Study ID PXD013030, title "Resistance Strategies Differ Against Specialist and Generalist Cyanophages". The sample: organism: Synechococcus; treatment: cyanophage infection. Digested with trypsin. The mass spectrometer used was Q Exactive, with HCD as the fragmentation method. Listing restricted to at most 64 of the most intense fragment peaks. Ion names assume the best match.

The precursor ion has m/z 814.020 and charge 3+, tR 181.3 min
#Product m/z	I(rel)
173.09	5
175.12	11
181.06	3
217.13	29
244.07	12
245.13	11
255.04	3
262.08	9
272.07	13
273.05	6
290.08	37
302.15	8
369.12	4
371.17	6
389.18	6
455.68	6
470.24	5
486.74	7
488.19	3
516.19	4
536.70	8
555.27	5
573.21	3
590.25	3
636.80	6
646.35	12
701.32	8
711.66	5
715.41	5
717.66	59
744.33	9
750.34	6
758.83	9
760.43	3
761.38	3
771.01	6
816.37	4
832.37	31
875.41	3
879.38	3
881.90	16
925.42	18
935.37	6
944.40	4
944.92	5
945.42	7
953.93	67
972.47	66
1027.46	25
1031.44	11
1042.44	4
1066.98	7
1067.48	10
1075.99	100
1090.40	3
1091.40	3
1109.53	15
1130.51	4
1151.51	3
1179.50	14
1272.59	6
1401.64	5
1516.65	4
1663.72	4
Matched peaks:
* 175.12 = y1 +R
* 646.35 = y6
* 761.38 = y7 +D
* 875.41 = y8 +N
* 972.47 = y9 +P
* 486.74 = y9^2+
* 1109.53 = y10 +H
* 555.27 = y10^2+
* 1272.59 = y11 +Y
* 636.80 = y11^2+
* 1401.64 = y12 +E
* 701.32 = y12^2+
* 1516.65 = y13 +D
* 758.83 = y13^2+
* 1663.72 = y14 +F
* 832.37 = y14^2+
* 881.90 = y15^2+ +V
* 925.42 = y16^2+ +S
* 953.93 = y17^2+ +G
* 1027.46 = y18^2+ +F
* 1075.99 = y19^2+ +P
* 717.66 = y19^3+
* 771.01 = y20^3+ +C(+57.02)
* 290.08 = b2 +EC(+57.02)
* 944.92 = y17-H2O^2+
* 945.42 = y17-NH3^2+
* 1066.98 = y19-H2O^2+
* 1067.48 = y19-NH3^2+
* 272.07 = b2-H2O
* 369.12 = b3-H2O
* 516.19 = b4-H2O
* 573.21 = b5-H2O
* 262.08 = a2
* 217.13 = internal PF-CO
* 245.13 = internal PF
* 302.15 = internal PFG
* 389.18 = internal PFGS
Proposed peptides:
1) EC(+57.02)PFGSVFDEYHPNDSAALER 99%
Theoretical neutral mass: 2439.0437 Da
Bond coverage: 16 of 20
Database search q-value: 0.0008
Measured neutral mass: 2439.038 Da
Stretches of unproven order: S16-E20